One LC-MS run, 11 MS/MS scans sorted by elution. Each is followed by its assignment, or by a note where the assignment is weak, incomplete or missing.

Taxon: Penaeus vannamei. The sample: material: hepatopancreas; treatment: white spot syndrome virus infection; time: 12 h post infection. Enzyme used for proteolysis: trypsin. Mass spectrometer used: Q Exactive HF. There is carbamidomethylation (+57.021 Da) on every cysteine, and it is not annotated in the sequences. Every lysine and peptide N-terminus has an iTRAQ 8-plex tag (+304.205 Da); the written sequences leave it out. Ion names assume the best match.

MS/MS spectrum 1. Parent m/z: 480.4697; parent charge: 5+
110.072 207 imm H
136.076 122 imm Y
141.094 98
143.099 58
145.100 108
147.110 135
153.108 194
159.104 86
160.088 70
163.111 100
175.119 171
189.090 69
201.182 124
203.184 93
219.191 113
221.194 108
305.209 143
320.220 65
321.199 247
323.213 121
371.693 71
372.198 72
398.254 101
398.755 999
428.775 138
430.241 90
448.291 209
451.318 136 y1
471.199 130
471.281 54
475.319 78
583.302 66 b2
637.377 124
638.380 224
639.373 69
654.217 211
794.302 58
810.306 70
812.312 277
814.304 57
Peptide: YDSTHGQHKGEVK (low, 60%)

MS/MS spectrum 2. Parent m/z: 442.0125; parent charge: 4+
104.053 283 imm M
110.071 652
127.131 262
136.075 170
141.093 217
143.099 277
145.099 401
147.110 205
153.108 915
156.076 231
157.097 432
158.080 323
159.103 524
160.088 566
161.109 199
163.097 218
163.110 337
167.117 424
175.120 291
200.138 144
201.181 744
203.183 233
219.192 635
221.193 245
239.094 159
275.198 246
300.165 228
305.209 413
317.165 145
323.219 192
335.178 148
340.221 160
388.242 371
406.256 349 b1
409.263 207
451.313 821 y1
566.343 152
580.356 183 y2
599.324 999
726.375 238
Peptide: TMTDKEK (fairly high, 90%)
Mods: only the fixed ones; Error: -0.6 ppm; Matched intensity: 12%; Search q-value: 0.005; Protein: HMGBb (E5KWG7); Protein positions: 53-59; Residues the ladder does not order: M2-K5

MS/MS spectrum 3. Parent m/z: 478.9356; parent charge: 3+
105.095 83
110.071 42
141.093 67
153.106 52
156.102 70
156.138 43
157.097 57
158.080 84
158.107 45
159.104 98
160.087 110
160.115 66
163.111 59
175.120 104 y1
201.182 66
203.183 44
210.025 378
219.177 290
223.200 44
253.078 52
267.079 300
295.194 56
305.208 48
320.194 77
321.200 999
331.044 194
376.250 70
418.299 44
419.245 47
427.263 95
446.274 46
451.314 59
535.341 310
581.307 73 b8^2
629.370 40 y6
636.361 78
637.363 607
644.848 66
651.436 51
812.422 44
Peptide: TRDEGALNVR (fairly high, 90%)
Mods: only the fixed ones; Error: -3.0 ppm; Matched intensity: 4%; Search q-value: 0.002; Residues the ladder does not order: T1-E4, G5-N8

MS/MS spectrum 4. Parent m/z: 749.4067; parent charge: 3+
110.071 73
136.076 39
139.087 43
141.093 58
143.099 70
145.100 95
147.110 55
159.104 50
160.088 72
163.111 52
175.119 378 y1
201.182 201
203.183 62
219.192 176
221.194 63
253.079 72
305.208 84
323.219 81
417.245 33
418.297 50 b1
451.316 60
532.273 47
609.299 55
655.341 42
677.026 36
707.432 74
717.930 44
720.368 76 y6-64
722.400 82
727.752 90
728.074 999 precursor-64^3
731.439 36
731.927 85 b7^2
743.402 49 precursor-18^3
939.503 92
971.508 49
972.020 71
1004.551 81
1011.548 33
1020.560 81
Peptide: LKDRPEDM(ox)SFIDR (fairly high, 90%)
Mods: oxidation on M8; Error: -0.2 ppm; Matched intensity: 41%; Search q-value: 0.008; Protein: Vacuole membrane protein 1 (C7M84_000637, A0A3R7SXZ8); Protein positions: 211-223; Residues the ladder does not order: K2-D7, M8-D12

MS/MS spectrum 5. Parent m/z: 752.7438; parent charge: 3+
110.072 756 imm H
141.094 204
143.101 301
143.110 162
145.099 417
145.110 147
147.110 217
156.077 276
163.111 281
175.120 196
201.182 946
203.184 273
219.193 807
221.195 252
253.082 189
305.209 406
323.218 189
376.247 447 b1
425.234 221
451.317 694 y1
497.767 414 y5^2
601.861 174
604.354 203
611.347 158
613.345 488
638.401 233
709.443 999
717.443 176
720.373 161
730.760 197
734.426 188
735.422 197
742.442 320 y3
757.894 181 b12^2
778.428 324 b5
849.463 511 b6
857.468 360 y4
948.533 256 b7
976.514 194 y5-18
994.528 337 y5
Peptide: ATTAEAVSQVHDYQK (high, 99%)
Mods: only the fixed ones; Error: +3.9 ppm; Matched intensity: 36%; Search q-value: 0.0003; Protein: Putative golgin subfamily A member 4-like (C7M84_011278, A0A3R7SQ41); Protein positions: 954-968; Residues the ladder does not order: T2-E5, S8-V10, Y13-Q14

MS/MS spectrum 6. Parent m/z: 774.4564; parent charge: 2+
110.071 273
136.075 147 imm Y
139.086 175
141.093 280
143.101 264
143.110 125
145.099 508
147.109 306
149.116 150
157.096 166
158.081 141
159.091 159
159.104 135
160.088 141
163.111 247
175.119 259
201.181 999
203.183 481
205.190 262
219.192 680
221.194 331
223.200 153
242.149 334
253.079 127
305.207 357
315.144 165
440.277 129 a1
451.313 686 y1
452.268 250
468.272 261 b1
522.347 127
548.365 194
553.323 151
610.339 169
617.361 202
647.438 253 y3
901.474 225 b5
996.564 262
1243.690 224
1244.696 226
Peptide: YTFGQPVK (fairly high, 90%)
Mods: only the fixed ones; Error: +0.9 ppm; Matched intensity: 16%; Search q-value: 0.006; Protein: TEP1-F (C7M84_007739, A0A3R7MMK2); Protein positions: 254-261; Residues the ladder does not order: T2-Q5, P6-V7

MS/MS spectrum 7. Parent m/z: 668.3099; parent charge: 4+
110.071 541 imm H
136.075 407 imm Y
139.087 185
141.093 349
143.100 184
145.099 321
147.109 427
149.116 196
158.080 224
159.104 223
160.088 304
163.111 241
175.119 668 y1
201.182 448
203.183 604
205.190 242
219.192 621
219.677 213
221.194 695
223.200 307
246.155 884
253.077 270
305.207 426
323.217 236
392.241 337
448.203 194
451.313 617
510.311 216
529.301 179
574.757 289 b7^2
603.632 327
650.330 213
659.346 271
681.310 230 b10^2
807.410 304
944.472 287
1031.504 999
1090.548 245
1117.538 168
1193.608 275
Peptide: CHMVSNDVGGYVVDGEAQDTGR (low, 60%)

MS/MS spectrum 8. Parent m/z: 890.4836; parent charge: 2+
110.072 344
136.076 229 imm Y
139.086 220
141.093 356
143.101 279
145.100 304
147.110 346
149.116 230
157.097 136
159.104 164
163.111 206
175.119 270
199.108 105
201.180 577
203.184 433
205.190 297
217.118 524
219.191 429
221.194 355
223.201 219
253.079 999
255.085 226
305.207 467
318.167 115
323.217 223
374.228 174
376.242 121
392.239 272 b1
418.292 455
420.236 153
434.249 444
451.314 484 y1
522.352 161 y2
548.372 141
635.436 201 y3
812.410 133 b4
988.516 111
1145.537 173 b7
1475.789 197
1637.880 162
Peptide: SYQEAFDIAK (fairly high, 90%)
Mods: only the fixed ones; Error: -7.7 ppm; Matched intensity: 14%; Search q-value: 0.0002; Protein: 14-3-3 protein zeta (C7M84_000361, A0A423TWV0); Protein positions: 149-158; Residues the ladder does not order: Y2-E4, A5-D7

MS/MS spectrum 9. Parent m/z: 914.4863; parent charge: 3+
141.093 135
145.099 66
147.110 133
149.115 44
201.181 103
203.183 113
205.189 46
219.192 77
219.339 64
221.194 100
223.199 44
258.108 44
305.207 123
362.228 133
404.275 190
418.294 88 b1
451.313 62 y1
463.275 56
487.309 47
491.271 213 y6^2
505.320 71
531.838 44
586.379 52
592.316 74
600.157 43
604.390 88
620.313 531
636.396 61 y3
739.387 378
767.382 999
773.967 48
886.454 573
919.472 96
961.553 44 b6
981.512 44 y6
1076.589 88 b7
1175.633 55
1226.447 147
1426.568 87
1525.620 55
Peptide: LTNNTLDVQEVTQSEEGQK (fairly high, 90%)
Mods: only the fixed ones; Error: +1.1 ppm; Matched intensity: 11%; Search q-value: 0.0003; Residues the ladder does not order: T2-L6, V8-Q13, S14-E16, G17-Q18

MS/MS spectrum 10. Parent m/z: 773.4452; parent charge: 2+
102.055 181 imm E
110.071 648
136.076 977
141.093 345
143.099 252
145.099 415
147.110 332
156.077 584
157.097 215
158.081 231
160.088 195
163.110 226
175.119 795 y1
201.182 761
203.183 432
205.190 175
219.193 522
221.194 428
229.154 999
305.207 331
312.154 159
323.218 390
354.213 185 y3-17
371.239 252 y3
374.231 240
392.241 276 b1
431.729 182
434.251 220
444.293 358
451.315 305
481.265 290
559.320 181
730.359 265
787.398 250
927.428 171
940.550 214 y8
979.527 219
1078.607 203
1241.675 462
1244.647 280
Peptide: SVDEELVVPVR (fairly high, 90%)
Mods: only the fixed ones; Error: +2.7 ppm; Matched intensity: 13%; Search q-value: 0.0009; Protein: Putative cysteine proteinase (C7M84_013855, A0A3R7QHX6); Protein positions: 147-157; Residues the ladder does not order: V2-D3, E4-V8, P9-V10

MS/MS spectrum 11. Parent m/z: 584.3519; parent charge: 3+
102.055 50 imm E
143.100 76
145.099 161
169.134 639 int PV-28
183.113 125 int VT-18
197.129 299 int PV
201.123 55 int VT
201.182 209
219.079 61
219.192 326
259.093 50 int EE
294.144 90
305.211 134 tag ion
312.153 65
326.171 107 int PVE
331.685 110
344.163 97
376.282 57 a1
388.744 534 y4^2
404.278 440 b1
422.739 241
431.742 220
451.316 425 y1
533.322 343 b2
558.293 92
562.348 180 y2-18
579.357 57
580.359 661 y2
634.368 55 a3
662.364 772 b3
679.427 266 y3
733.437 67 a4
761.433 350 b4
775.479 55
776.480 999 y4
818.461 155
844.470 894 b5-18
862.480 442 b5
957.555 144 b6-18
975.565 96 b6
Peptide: VEEVTLPVEK (high, 99%)
Mods: only the fixed ones; Error: +0.1 ppm; Matched intensity: 80%; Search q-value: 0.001; Protein: type I protein arginine methyltransferase (C7M84_000925, A0A423TV72); Protein positions: 117-126; Residues the ladder does not order: none